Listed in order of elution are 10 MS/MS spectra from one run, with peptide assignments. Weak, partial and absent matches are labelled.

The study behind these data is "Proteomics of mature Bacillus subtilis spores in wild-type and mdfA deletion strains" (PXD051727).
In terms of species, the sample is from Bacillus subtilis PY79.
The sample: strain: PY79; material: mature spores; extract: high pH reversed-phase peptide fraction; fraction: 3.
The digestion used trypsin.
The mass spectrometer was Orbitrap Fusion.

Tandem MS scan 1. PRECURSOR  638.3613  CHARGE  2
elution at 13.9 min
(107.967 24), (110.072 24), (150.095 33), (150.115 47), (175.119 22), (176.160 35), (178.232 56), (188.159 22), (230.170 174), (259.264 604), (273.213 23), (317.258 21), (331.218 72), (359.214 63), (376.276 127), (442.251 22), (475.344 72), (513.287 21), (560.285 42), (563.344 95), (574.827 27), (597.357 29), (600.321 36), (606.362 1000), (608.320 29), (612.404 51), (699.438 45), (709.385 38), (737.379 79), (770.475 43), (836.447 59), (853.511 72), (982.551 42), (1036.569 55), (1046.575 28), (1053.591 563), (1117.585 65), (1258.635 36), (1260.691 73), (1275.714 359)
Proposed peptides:
#1 [+229.1629]-EM[+15.9949]ASHVK[+229.1629], probability 90%
Modifications: a TMT 6/10/11-plex tag on the N-terminus, oxidation on M2 and a TMT 6/10/11-plex tag on K7 | Explained intensity: 54% | Protein match: NAD-dependent malic enzyme 3 (malS, O34389) | Position in protein: 408-414 | Neutral mass: 1274.708 Da
Matched peaks: H immonium = 110.072, intact tag = 230.170, a1 = 331.218, b1 = 359.214, y1 = 376.276, b2-CH4SO = 442.251, y2 = 475.344, b3-CH4SO = 513.287, b4-CH4SO = 600.321, parent-CH4SO 2+ = 606.362, y3 = 612.404, y4 = 699.438, b5-CH4SO = 737.379, y5 = 770.475, b6-CH4SO = 836.447, y6-CH4SO = 853.511, parent = 1275.714

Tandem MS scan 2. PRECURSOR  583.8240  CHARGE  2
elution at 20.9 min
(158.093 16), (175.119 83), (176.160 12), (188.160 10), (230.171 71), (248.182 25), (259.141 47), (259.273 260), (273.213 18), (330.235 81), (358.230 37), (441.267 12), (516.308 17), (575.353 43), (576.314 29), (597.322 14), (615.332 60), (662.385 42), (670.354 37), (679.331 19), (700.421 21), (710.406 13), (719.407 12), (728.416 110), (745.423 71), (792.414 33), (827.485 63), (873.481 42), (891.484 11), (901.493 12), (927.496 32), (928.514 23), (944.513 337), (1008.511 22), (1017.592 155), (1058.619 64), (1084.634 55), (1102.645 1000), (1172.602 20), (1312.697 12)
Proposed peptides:
#1 [+229.1629]-QM[+15.9949]SSLVTR, probability 90%
Modifications: a TMT 6/10/11-plex tag on the N-terminus and oxidation on M2 | Explained intensity: 28% | Protein match: Dihydrolipoyl dehydrogenase (pdhD, P21880) | Position in protein: 218-225 | Neutral mass: 1165.633 Da
Matched peaks: y1-NH3 = 158.093, y1 = 175.119, intact tag = 230.171, y2-NH3 = 259.141, a1 = 330.235, b1 = 358.230, b2-CH4SO = 441.267, y5 = 575.353, b4-CH4SO = 615.332, y6 = 662.385, b4 = 679.331, b5-CH4SO = 728.416, y7-CH4SO = 745.423, b5 = 792.414, b6-CH4SO = 827.485, b6-H2O = 873.481, b6 = 891.484

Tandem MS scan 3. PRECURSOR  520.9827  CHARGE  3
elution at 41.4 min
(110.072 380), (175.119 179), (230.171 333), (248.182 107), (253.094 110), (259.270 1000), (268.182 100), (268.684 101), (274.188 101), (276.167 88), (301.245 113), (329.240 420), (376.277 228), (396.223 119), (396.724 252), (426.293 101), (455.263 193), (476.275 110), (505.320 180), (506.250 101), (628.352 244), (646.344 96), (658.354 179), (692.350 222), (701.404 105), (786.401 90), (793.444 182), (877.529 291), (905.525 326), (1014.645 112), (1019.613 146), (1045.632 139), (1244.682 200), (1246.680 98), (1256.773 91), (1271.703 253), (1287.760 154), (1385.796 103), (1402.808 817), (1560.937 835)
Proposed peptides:
#1 [+229.1629]-EILVK[+229.1629]DETR, probability 60%
#2 anything else, probability 40%
Neutral mass: 1559.926 Da
Matched peaks: y1 = 175.119, intact tag = 230.171, y2 = 276.167, parent = 1560.937

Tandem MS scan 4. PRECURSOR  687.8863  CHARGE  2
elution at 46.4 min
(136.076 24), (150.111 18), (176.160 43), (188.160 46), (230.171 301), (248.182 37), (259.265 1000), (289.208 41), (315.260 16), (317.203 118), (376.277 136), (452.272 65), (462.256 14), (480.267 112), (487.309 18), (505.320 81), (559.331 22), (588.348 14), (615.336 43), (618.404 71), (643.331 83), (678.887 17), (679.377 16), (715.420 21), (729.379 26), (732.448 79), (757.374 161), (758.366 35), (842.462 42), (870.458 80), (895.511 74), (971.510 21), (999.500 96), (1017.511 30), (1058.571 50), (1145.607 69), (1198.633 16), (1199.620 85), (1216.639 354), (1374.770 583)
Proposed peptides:
#1 [+229.1629]-SYYNLEK[+229.1629], probability 99%
Modifications: a TMT 6/10/11-plex tag on the N-terminus and a TMT 6/10/11-plex tag on K7 | Explained intensity: 57% | Protein match: Ribosomal silencing factor RsfS (rsfS, P54457) | Position in protein: 96-102 | Neutral mass: 1373.758 Da
Matched peaks: Y immonium = 136.076, intact tag = 230.171, a1 = 289.208, b1 = 317.203, y1 = 376.277, a2 = 452.272, b2-H2O = 462.256, b2 = 480.267, y2-H2O = 487.309, y2 = 505.320, a3 = 615.336, y3 = 618.404, b3 = 643.331, parent-H2O 2+ = 678.887, parent-NH3 2+ = 679.377, y4-NH3 = 715.420, a4 = 729.379, y4 = 732.448, b4 = 757.374, a5 = 842.462, b5 = 870.458, y5 = 895.511, a6 = 971.510, b6 = 999.500, y6 = 1058.571, parent = 1374.770

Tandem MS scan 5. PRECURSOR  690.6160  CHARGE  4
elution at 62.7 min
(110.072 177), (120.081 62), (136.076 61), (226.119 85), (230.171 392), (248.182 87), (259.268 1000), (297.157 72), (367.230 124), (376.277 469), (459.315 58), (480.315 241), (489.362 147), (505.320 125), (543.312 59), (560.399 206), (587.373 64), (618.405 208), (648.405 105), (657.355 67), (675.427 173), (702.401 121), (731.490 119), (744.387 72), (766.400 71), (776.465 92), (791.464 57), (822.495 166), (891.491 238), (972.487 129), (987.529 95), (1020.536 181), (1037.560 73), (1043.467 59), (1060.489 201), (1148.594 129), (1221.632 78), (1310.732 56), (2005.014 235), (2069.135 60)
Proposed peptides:
#1 [+229.1629]-ANQNSSNDLLVPGAAQAIDQM[+15.9949]K[+229.1629], probability 90%
Modifications: a TMT 6/10/11-plex tag on the N-terminus, oxidation on M21 and a TMT 6/10/11-plex tag on K22 | Explained intensity: 27% | Protein match: Small, acid-soluble spore protein B (sspB, P04832) | Position in protein: 2-23 | Neutral mass: 2758.435 Da
Matched peaks: intact tag = 230.171, y1 = 376.277, y2-CH4SO = 459.315, b3 = 543.312, y3-CH4SO = 587.373, b4 = 657.355, y4-CH4SO = 702.401, b5 = 744.387, y4 = 766.400, b8-NH3 = 1043.467, b8 = 1060.489, y11-CH4SO = 1310.732

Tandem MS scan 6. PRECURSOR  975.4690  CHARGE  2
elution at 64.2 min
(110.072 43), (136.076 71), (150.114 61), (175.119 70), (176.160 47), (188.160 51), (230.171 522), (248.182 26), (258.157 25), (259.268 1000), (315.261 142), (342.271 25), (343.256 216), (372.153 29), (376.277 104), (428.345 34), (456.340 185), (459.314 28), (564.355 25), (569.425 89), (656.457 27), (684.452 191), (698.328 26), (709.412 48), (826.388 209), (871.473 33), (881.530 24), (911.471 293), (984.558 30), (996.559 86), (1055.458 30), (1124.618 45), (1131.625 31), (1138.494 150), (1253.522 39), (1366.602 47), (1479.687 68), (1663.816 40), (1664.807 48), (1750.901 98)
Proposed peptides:
#1 [+229.1629]-ILLDM[+15.9949]NDQYYNM[+15.9949]R, probability 90%
Modifications: a TMT 6/10/11-plex tag on the N-terminus, oxidation on M5 and oxidation on M12 | Explained intensity: 46% | Protein match: Peptidase T (pepT, P55179) | Position in protein: 313-325 | Neutral mass: 1948.923 Da
Matched peaks: Y immonium = 136.076, y1 = 175.119, intact tag = 230.171, y2-CH4SO = 258.157, a1 = 315.261, b1 = 343.256, a2 = 428.345, b2 = 456.340, b3 = 569.425, a4 = 656.457, b4 = 684.452, y5-CH4SO = 698.328, y6-CH4SO = 826.388, b6-CH4SO = 881.530, b7-CH4SO = 996.559, y8-CH4SO = 1055.458, b8-CH4SO = 1124.618

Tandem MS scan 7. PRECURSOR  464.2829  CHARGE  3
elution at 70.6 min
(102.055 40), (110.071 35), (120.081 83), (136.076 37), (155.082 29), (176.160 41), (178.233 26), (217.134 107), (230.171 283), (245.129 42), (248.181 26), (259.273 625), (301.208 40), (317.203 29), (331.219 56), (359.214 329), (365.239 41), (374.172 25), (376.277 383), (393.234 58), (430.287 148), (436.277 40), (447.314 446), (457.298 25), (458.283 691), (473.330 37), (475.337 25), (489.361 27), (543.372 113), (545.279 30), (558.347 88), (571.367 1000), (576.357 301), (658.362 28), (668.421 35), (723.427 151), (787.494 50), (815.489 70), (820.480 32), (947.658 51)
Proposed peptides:
#1 [+229.1629]-EVLPFEAK[+229.1629], probability 99%
Modifications: a TMT 6/10/11-plex tag on the N-terminus and a TMT 6/10/11-plex tag on K8 | Explained intensity: 78% | Protein match: Alkyl hydroperoxide reductase C (ahpC, P80239) | Position in protein: 7-14 | Neutral mass: 1389.827 Da
Matched peaks: E immonium = 102.055, F immonium = 120.081, int(PF-CO) = 217.134, intact tag = 230.171, int(PF) = 245.129, a1 = 331.219, b1 = 359.214, int(PFE) = 374.172, y1 = 376.277, a2 = 430.287, y2 = 447.314, b2 = 458.283, a3 = 543.372, y3-H2O = 558.347, b3 = 571.367, y3 = 576.357, b4 = 668.421, y4 = 723.427, a5 = 787.494, b5 = 815.489, y5 = 820.480

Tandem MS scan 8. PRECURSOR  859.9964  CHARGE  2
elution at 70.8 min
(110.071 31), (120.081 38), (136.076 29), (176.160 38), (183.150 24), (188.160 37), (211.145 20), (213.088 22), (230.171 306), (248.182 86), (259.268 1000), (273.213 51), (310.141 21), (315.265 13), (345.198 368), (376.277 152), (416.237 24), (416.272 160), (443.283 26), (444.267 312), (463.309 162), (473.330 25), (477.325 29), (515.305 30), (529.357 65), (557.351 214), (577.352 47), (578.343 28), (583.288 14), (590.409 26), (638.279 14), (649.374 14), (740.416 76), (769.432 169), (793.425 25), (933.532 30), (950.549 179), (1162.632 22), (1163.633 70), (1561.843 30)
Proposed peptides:
#1 [+229.1629]-DVLPDPIYNSK[+229.1629], probability 90%
Modifications: a TMT 6/10/11-plex tag on the N-terminus and a TMT 6/10/11-plex tag on K11 | Explained intensity: 59% | Protein match: Small ribosomal subunit protein uS7 (rpsG, P21469) | Position in protein: 11-21 | Neutral mass: 1717.978 Da
Matched peaks: Y immonium = 136.076, int(LP-CO) = 183.150, int(LP) = 211.145, int(PD) = 213.088, intact tag = 230.171, int(PDP) = 310.141, b1 = 345.198, y1 = 376.277, a2 = 416.272, b2 = 444.267, y2 = 463.309, a3 = 529.357, b3 = 557.351, y3 = 577.352, y4 = 740.416, b5 = 769.432, y6-NH3 = 933.532, y6 = 950.549, y8 = 1162.632

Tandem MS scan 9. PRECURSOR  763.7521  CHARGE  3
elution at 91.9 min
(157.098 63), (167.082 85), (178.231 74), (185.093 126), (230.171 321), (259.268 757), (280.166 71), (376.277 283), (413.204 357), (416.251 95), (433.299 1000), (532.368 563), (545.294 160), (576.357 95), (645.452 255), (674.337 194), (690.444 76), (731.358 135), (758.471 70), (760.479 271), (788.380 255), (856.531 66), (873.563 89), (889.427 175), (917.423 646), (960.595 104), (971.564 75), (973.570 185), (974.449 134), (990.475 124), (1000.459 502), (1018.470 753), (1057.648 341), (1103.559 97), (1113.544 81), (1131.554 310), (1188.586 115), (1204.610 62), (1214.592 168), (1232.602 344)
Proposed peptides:
#1 [+229.1629]-WEEGGETLTPSLDLVGK[+229.1629], probability 99%
Modifications: a TMT 6/10/11-plex tag on the N-terminus and a TMT 6/10/11-plex tag on K17 | Explained intensity: 83% | Protein match: Alkyl hydroperoxide reductase C (ahpC, P80239) | Position in protein: 170-186 | Neutral mass: 2288.234 Da
Matched peaks: int(VG) = 157.098, int(PS-H2O) = 167.082, int(PS) = 185.093, intact tag = 230.171, y1 = 376.277, int(PSLD) = 413.204, b1 = 416.251, y2 = 433.299, y3 = 532.368, b2 = 545.294, y4 = 645.452, b3 = 674.337, b4 = 731.358, y5 = 760.479, b5 = 788.380, y6-NH3 = 856.531, y6 = 873.563, a6 = 889.427, b6 = 917.423, y7 = 960.595, a7 = 990.475, b7-H2O = 1000.459, b7 = 1018.470, y8 = 1057.648, a8 = 1103.559, b8-H2O = 1113.544, b8 = 1131.554, a9 = 1204.610, b9-H2O = 1214.592, b9 = 1232.602

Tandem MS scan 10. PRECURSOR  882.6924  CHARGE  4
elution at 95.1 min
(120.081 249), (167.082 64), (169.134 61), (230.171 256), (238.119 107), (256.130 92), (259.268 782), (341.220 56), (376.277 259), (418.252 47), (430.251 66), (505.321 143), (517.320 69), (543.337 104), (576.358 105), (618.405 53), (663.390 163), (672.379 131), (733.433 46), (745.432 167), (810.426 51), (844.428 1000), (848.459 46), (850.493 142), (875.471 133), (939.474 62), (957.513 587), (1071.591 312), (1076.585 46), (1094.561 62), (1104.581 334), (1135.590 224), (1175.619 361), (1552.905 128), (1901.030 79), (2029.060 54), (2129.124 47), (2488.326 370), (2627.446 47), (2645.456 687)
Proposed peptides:
#1 [+229.1629]-AELEGDIFAPSAIAFDEQSATPVEM[+15.9949]SAEK[+229.1629], probability 99%
Modifications: a TMT 6/10/11-plex tag on the N-terminus, oxidation on M25 and a TMT 6/10/11-plex tag on K29 | Explained intensity: 61% | Protein match: NADPH dehydrogenase (namA, P54550) | Position in protein: 110-138 | Neutral mass: 3526.740 Da
Matched peaks: F immonium = 120.081, intact tag = 230.171, int(APS-H2O) = 238.119, int(APS) = 256.130, y1 = 376.277, b2 = 430.251, y2 = 505.321, b3 = 543.337, y3 = 576.358, y4 = 663.390, b4 = 672.379, y5 = 810.426, b6 = 844.428, y6-CH4SO = 875.471, y6 = 939.474, b7 = 957.513, y8-CH4SO = 1071.591, a8 = 1076.585, b8 = 1104.581, y8 = 1135.590, b9 = 1175.619